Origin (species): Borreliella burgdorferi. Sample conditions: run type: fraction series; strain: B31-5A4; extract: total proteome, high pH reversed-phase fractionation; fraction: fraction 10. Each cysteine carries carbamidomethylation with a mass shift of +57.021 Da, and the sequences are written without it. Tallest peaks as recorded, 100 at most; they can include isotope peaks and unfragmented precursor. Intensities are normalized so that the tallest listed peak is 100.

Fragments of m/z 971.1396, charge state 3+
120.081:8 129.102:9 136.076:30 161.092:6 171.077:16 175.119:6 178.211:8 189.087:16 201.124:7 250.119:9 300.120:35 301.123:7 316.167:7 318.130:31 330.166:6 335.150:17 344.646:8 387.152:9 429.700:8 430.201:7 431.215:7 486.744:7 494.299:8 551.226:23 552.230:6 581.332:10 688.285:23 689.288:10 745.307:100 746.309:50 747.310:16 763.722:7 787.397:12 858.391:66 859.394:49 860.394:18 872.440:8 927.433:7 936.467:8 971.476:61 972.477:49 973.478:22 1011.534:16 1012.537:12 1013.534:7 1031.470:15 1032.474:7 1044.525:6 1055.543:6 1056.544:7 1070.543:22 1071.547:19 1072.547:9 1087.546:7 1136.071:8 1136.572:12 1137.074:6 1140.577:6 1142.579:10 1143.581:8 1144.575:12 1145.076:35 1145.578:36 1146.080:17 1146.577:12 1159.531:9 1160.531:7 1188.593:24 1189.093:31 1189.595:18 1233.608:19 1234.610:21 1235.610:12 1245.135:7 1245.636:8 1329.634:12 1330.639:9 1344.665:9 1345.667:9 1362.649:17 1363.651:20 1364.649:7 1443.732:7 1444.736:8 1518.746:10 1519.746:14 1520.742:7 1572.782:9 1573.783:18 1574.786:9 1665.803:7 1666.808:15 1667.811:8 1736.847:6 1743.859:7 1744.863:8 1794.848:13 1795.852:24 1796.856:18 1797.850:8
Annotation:
ion	m/z
y6	745.307
y7	858.391
y6 M+1	746.309
y7 M+1	859.394
immonium Y	136.076
y15 M+1	1795.852
y5	688.285
y4	551.226
y9	1070.543
y10 M+1	1234.610
y11 M+1	1363.651
y9 M+1	1071.547
y10	1233.608
y7 M+2	860.394
y15 M+2	1796.856
y2	335.150
y11	1362.649
y6 M+2	747.310
y13 M+1	1519.746
y15	1794.848
y10 M+2	1235.610
y13	1518.746
y5 M+1	689.288
y9 M+2	1072.547
y7^2	429.700
immonium F	120.081
y15 M+3	1797.850
y5^2	344.646
y11 M+2	1364.649
y13 M+2	1520.742
y14	1665.803
y7^2 M+1	430.201
internal IS	201.124
y4 M+1	552.230
internal SEI	330.166
y1	175.119
Assignment: [+42.0106]-TSEISPSM[+15.9949]LLEFGVEYVILGHSECR
ID confidence: 0.90
Close rivals: none in contention
PTMs: acetylation on the N-terminus and oxidation on M8
Elemental formula: C127H199N31O43S2
Calculated monoisotopic mass: 2910.3779 Da
Precursor error: +6.5 ppm
Order taken from the database: T1-L10, G13-V14, V17-I18, S22-E23